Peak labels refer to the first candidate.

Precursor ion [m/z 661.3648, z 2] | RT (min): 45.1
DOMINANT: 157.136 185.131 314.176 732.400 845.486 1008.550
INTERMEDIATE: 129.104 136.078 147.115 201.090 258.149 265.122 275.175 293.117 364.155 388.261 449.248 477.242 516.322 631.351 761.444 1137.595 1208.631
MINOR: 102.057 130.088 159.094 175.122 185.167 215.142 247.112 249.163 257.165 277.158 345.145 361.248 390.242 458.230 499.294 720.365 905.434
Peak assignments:
147.115: y1
275.175: y2
388.261: y3
516.322: y4
631.351: y5
732.400: y6
845.486: y7
1008.550: y8
1137.595: y9
1208.631: y10
185.131: b2
314.176: b3
477.242: b4
129.104: y1-H2O
130.088: y1-NH3
257.165: y2-H2O
258.149: y2-NH3
499.294: y4-NH3
157.136: a2
449.248: a4
201.090: AE internal
215.142: IT internal
249.163: YI-CO internal
265.122: EY-CO internal
277.158: YI internal
293.117: EY internal
345.145: TDQ internal
364.155: AEY internal
458.230: ITDQ internal
102.057: imm E
136.078: imm Y
Candidate sequences:
* IAEYITDQLQK, 99%
Chemical formula: C59H96N14O20; Calculated mass: 1320.6925 Da; Bonds covered: 10 of 10; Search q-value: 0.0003; Measured neutral mass: 1320.715 Da; Order not fixed by the main ion series: none

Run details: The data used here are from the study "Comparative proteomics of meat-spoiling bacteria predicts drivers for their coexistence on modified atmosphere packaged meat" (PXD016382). The sample: material: bacterial cells; medium: meat simulation medium; time: exponential growth phase. Enzymatic digestion was performed using trypsin. Instrument: Q Exactive HF-X; fragmentation: HCD.